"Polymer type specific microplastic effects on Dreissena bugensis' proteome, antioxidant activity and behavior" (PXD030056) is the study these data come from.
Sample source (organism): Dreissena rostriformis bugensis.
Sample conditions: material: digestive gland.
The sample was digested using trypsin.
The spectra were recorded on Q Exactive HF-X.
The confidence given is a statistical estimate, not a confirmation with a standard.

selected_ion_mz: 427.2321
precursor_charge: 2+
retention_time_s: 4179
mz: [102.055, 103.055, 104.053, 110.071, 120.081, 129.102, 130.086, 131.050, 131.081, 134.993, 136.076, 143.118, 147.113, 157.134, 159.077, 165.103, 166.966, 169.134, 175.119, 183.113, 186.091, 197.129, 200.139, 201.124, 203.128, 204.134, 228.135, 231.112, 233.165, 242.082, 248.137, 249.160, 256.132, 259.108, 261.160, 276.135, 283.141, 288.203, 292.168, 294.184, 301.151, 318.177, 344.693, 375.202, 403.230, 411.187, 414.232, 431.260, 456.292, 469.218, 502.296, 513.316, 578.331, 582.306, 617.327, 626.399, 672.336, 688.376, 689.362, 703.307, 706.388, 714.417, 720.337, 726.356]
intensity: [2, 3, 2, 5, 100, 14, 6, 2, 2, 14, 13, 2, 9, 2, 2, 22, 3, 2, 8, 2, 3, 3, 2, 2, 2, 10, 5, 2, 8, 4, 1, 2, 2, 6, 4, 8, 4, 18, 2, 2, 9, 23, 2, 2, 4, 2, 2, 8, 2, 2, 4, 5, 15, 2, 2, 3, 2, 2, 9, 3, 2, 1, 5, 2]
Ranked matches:
1. FQFINGK, 99%
Mods: none; Formula: C41H60N10O10; Calculated monoisotopic mass: 852.4494 Da; Intensity explained: 58%; Source protein: Large ribosomal subunit protein eL24 (DPMN_055315, A0A9D4CQJ4); Position in protein: 29-35; Peptide ends: one end was not made by the enzyme
Assigned peaks: [(147.113, "y1"), (204.134, "y2"), (318.177, "y3"), (431.260, "y4"), (578.331, "y5"), (706.388, "y6"), (276.135, "b2"), (129.102, "y1-H2O"), (130.086, "y1-NH3"), (301.151, "y3-NH3"), (414.232, "y4-NH3"), (689.362, "y6-NH3"), (259.108, "b2-NH3"), (248.137, "a2"), (200.139, "internal IN-CO"), (228.135, "internal IN"), (233.165, "internal FI-CO"), (261.160, "internal FI"), (375.202, "internal FIN"), (120.081, "imm(F)")]